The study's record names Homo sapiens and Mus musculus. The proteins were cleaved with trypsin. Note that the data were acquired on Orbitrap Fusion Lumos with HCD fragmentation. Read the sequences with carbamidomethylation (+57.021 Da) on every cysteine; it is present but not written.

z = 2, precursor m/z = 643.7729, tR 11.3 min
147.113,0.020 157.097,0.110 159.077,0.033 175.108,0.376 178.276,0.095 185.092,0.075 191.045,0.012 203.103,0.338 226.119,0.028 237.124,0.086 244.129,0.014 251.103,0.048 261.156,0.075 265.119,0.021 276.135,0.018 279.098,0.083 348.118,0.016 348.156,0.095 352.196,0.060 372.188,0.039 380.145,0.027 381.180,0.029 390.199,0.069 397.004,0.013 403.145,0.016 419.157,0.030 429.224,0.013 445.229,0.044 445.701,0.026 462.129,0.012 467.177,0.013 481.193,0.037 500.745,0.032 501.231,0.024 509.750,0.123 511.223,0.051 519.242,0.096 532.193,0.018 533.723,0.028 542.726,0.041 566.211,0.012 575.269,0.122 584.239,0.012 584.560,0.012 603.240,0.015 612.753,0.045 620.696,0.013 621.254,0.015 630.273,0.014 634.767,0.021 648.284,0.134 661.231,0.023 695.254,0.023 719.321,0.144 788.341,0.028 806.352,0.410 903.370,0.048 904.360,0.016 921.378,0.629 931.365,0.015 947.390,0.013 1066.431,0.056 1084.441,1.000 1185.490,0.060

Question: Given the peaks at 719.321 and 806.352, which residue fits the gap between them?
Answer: The gap comes to 87.031. The residue that fits is serine (S), residue mass 87.032.

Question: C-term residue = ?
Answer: That is lysine (K).

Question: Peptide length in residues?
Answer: Its length is 11 residues.

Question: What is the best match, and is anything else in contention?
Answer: TTYDSAEEENK
P(correct): 99%
Lower-ranked matches: none in contention

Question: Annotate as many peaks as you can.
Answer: y1 = 147.113; y2 = 261.156; y3 = 390.199; y4 = 519.242; y5 = 648.284; y6 = 719.321; y7 = 806.352; y8 = 921.378; y9 = 1084.441; y9(2+) = 542.726; y10 = 1185.490; b2 = 203.103; b4 = 481.193; y2-NH3 = 244.129; y3-H2O = 372.188; y4-H2O = 501.231; y5-H2O = 630.273; y7-H2O = 788.341; y8-H2O = 903.370; y8-NH3 = 904.360; y9-H2O = 1066.431; y9-H2O(2+) = 533.723; y10-H2O(2+) = 584.239; b2-H2O = 185.092; b3-H2O = 348.156; b6-H2O = 621.254; a2 = 175.108; precursor-H2O(2+) = 634.767; int. SA = 159.077; int. TY-CO = 237.124; int. YD-CO = 251.103; int. TY = 265.119; int. YD = 279.098; int. TYD = 380.145; int. DSAE = 403.145; int. TYDS = 467.177

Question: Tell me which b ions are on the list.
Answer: b2 and b4.

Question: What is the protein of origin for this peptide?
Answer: Claspin (CLSPN, Q9HAW4, Homo sapiens), residues 79 to 89.

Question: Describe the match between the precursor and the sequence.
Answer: m/z (calc) = 643.7728; error = +0.2 ppm.

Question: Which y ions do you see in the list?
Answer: y1, y2, y3, y4, y5, y6, y7, y8, y9 and y10.